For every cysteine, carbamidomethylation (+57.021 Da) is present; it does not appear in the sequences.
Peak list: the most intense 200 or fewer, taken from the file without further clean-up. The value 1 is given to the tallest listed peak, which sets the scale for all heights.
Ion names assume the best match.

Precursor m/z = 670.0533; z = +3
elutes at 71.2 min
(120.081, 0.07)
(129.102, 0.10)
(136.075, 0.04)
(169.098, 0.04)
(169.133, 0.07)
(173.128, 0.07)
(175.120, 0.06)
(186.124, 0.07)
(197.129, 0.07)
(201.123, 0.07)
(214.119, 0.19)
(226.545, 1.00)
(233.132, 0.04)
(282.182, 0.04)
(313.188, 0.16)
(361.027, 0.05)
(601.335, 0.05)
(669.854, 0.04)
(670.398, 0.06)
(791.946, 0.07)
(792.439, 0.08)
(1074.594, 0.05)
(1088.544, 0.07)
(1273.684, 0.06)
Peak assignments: y1 +R at 175.120 | y5 at 601.335 | y10 at 1088.544 | y12 +GK at 1273.684 | y15(2+) +PVI at 791.946 | b2 +VN at 214.119 | b3 +V at 313.188 | a2 at 186.124
Peptide: VNVIPVIGKADSLTPSELR [0.90]
PTMs: none | Formula: C89H154N24O28 | Share of listed intensity explained: 27% | Bond coverage: 7 of 18 | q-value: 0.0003

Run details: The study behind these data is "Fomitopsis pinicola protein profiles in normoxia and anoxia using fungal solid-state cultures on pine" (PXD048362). The specimen is from Fomitopsis pinicola. Proteins run briefly into SDS-PAGE, excised as a single band, trypsin digested; peptides analysed by LC-MS/MS on an Orbitrap (Q-Exactive HF / Exploris 480). Proteins were subjected to digestion with trypsin. MS/MS acquired on Orbitrap Exploris 480.